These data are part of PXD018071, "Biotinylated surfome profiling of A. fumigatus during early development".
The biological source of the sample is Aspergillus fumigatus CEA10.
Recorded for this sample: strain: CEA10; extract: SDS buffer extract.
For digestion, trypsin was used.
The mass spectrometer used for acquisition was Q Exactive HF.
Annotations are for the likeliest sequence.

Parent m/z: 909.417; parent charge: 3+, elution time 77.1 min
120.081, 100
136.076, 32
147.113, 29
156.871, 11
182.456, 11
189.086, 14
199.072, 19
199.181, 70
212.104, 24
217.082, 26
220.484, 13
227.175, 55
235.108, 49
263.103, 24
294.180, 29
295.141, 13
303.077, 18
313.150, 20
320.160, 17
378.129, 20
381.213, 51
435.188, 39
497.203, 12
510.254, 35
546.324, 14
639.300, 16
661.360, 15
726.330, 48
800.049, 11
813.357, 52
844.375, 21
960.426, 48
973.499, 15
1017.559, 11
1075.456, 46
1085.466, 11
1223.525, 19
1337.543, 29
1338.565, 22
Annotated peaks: 120.081 -> immonium F; 199.181 -> a2; 227.175 -> b2; 813.357 -> y7; 381.213 -> y3; 235.108 -> internal-FS; 960.426 -> y8; 726.330 -> y6; 1075.456 -> y9; 435.188 -> internal-YGVD; 510.254 -> y4; 136.076 -> immonium Y; 1337.543 -> y11; 294.180 -> y2; 147.113 -> y1; 217.082 -> internal-SE; 263.103 -> internal-DF; 212.104 -> internal-PN; 378.129 -> internal-DFD; 313.150 -> internal-PNT; 199.072 -> internal-SE-H2O; 320.160 -> internal-YGV; 639.300 -> y5; 661.360 -> b6; 973.499 -> b9; 189.086 -> internal-TS; 546.324 -> b5; 295.141 -> internal-PNT-H2O; 497.203 -> internal-FDFS
Candidate: LLYGVDPNTSSEIDFDFSSEESFK, probability 99%
Elemental formula: C122H176N26O45
Theoretical neutral mass: 2725.2283 Da
Backbone bonds with an ion: 14 of 23
Organism: Aspergillus fumigatus
Observed mass: 2725.229 Da
Order not fixed by the main ion series: Y3-V5, P7-T9, S10-I13, D14-F15